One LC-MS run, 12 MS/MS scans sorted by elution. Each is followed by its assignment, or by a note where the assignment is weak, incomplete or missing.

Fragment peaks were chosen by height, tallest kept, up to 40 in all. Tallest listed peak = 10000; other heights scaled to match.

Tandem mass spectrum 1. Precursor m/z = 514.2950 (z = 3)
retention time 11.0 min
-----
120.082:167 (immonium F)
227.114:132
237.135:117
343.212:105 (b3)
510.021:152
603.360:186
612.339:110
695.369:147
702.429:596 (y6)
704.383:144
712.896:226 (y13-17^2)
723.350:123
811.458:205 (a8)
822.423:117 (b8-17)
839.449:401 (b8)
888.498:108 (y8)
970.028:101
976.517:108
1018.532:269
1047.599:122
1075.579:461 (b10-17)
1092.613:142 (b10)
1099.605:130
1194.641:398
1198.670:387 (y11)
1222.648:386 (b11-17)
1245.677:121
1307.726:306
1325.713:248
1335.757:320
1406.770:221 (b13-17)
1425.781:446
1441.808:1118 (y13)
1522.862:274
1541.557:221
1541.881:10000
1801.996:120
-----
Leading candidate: VSRPGRGEPRFIAV
Probability: 0.90
Error: -0.1 ppm
Explained intensity: 25%
Bond coverage: 5 of 13

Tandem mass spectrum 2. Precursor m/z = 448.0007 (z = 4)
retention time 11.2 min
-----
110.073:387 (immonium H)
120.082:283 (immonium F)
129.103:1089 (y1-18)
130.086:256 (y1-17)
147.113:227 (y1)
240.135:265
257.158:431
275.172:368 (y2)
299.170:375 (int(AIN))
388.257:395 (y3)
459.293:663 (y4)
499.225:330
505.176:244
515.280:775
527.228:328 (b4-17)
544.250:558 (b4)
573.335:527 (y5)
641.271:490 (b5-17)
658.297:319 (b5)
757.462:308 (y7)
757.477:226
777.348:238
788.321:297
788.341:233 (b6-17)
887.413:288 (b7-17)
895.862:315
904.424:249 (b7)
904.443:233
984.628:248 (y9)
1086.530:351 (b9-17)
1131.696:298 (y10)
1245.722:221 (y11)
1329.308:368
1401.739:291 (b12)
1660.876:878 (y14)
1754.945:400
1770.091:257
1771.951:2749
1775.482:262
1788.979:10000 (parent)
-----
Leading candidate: KYDHNFVKAINAIQK
Probability: 0.99
Error: +3.0 ppm
Explained intensity: 73%
Bond coverage: 11 of 14

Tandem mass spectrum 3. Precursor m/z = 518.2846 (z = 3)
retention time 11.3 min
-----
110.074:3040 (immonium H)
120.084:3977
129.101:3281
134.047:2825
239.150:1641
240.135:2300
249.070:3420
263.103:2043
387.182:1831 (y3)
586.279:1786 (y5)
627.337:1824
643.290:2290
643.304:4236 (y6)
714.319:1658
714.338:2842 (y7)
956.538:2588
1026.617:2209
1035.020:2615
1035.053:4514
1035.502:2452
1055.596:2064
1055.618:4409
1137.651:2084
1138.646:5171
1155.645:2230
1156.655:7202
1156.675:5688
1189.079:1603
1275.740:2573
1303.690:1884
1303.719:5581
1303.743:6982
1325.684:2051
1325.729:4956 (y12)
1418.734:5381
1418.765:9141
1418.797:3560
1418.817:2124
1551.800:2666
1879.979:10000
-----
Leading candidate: VQKWLLAAGAQKCH
Probability: 0.90
Error: -1.6 ppm
Explained intensity: 13%
Bond coverage: 5 of 13

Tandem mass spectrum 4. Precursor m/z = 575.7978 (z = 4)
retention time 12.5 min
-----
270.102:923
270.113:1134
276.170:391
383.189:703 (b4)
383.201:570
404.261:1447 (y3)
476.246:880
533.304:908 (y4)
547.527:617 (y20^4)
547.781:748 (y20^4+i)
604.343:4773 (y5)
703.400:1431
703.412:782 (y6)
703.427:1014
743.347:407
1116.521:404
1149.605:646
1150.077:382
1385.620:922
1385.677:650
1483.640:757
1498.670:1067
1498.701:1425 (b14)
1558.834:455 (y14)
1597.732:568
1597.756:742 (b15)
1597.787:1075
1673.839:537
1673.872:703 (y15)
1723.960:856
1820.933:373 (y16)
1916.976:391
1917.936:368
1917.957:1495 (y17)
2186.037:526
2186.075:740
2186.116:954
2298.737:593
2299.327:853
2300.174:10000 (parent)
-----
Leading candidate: LPGDPFDNSSRPSQVVAETRK
Probability: 0.90
Error: +2.8 ppm
Explained intensity: 57%
Bond coverage: 10 of 20

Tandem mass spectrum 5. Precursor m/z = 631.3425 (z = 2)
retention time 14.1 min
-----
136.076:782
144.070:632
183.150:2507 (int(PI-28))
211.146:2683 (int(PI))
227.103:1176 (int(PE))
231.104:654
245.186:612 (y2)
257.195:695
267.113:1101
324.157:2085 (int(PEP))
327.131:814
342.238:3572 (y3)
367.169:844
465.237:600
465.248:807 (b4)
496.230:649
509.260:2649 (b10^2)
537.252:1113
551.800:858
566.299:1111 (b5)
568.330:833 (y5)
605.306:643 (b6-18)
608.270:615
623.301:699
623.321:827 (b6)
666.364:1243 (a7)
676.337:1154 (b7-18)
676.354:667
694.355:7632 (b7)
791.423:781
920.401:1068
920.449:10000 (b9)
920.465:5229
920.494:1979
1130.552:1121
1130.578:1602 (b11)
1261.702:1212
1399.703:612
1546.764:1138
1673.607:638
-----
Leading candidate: VVEHTGAPEPIL
Probability: 0.99
Error: -0.8 ppm
Explained intensity: 63%
Bond coverage: 7 of 11

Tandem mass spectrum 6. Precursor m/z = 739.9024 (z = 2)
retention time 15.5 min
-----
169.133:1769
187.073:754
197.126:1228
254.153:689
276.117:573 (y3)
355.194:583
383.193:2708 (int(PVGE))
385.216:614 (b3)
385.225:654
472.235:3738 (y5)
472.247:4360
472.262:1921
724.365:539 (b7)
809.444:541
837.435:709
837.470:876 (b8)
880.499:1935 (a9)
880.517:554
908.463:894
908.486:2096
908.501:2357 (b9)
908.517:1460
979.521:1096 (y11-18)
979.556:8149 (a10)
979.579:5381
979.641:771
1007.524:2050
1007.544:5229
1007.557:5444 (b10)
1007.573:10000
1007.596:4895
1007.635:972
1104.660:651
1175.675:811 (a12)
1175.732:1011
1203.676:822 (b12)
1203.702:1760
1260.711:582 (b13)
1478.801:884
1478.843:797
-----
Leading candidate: LDRPGQGIAVPVGEA
Probability: 0.99
Error: +0.9 ppm
Explained intensity: 37%
Bond coverage: 7 of 14

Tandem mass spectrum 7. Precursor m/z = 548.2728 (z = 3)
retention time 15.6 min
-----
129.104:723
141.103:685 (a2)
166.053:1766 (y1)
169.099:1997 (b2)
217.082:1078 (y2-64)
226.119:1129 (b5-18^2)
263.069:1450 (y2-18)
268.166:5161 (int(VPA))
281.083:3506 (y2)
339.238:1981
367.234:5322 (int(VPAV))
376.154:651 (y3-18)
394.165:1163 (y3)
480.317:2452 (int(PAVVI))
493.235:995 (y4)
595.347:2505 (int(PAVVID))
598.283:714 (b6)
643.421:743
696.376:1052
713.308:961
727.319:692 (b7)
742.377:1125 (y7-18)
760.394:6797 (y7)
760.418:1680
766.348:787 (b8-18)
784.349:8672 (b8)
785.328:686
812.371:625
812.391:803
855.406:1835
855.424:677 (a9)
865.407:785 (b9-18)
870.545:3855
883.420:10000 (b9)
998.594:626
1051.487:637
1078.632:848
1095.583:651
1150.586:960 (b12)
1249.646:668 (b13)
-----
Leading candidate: APKGDEEGVPAVVIDM(+15.99)
Probability: 0.99
Error: +2.8 ppm
Explained intensity: 78%
Bond coverage: 9 of 15

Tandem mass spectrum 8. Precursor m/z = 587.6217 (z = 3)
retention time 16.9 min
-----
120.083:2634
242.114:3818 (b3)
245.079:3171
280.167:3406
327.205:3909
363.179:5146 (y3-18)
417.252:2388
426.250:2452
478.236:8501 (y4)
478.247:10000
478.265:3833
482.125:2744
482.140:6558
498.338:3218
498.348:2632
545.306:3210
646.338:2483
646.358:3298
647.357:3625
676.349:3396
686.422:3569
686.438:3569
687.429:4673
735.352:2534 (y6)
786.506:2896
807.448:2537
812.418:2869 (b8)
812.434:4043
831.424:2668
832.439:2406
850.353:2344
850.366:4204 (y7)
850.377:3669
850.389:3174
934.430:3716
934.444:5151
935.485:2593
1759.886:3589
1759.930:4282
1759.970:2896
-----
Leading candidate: SGPLSLQEVDEQPQHP
Probability: 0.90
Error: +3.2 ppm
Explained intensity: 18%
Bond coverage: 5 of 15

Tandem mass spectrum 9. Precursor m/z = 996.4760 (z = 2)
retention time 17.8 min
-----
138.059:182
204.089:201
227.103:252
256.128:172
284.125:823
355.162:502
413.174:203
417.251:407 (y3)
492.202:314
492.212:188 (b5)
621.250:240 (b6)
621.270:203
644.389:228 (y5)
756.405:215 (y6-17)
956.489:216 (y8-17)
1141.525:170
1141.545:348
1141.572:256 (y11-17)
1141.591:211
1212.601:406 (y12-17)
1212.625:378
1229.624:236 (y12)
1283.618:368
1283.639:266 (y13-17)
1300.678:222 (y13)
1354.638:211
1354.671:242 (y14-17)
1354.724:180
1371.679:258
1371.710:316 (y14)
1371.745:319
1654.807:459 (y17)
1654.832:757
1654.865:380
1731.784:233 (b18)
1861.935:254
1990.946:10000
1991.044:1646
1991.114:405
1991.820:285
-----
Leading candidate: (-17.03)-QPEPGEAAAGGAAEEARRLE
Probability: 0.90
Error: +1.5 ppm
Explained intensity: 18%
Bond coverage: 8 of 19

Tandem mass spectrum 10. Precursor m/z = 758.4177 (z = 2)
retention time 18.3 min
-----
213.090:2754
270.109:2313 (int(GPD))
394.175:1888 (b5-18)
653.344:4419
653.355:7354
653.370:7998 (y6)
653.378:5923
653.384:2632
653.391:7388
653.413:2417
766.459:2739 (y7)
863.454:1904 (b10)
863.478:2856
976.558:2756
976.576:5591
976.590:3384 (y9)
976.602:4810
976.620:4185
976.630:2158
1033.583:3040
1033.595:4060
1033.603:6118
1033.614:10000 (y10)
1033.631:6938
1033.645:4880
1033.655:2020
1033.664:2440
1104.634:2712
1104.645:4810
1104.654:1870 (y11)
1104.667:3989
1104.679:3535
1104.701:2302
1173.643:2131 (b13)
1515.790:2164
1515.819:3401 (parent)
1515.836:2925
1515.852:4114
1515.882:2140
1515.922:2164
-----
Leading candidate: AGPDAAGPLLPGRPQV
Probability: 0.90
Error: +0.2 ppm
Explained intensity: 25%
Bond coverage: 6 of 15

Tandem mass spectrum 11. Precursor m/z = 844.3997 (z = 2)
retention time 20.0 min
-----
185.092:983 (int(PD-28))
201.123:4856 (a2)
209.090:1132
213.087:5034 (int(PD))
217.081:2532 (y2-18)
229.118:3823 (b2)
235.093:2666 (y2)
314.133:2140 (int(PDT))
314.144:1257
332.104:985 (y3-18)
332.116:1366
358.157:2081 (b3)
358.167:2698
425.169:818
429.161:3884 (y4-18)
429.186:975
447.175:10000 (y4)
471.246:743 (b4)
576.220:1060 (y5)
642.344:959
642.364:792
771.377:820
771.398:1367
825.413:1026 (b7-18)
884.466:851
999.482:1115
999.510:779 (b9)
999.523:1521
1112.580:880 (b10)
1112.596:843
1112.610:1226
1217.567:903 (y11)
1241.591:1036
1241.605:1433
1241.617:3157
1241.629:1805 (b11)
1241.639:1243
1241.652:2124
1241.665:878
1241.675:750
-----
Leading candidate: DLEIDKEGVIEPDTD
Probability: 0.99
Error: +0.7 ppm
Explained intensity: 62%
Bond coverage: 7 of 14

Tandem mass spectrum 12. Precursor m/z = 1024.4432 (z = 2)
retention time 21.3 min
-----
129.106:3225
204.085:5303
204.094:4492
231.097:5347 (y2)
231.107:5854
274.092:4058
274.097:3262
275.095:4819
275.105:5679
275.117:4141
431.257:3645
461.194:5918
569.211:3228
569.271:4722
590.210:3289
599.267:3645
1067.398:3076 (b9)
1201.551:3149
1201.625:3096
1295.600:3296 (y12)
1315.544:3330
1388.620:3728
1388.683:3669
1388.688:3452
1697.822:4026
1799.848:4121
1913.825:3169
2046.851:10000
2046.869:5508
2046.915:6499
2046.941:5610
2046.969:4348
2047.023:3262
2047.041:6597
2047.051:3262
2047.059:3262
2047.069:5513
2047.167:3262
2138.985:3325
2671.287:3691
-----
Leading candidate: YPFDDDEQGLATYSKSPD
Probability: 0.60

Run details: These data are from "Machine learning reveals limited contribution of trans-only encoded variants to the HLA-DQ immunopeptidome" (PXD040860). The sample originates from Homo sapiens. The sample: run type: fraction series; strain: IHW09090; material: HLA-homozygous B lymphoblastoid cells; medium: RPMI with 15% fetal bovine serum and sodium pyruvate; extract: HLA-DQ-bound peptides (SPVL3 antibody affinity eluate); fraction: RP-HPLC fraction 20. Sample preparation did not include digestion with a protease. Measured on TripleTOF 5600.